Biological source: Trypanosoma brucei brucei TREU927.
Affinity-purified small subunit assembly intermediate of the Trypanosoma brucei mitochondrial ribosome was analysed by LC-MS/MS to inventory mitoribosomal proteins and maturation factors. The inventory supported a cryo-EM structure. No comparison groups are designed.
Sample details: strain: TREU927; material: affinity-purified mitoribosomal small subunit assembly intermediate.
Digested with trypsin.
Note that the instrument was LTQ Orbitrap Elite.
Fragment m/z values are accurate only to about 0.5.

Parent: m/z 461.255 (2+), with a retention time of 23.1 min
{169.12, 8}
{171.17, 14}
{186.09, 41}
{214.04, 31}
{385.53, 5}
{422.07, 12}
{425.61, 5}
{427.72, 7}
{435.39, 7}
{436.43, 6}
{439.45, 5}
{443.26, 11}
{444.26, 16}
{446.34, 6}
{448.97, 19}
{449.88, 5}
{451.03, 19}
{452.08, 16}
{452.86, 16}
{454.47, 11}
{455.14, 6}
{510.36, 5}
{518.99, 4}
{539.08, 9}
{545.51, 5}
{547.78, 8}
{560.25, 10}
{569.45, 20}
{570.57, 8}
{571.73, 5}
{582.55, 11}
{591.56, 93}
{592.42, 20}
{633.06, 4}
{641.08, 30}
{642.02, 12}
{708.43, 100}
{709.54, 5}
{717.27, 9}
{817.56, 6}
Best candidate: NVYDVIAK
Posterior probability: 90%
Formula: C42H68N10O13
Calculated monoisotopic mass: 920.4967 Da
Cleavages seen: 3 of 7
Measured neutral mass: 920.495 Da
Stretches of unproven order: N1-V2, D4-V5, I6-K8
Ion assignments: [(708.43, "y6"), (591.56, "b5"), (186.09, "a2"), (214.04, "b2"), (592.42, "b5 iso1"), (545.51, "y5"), (709.54, "y6 iso1")]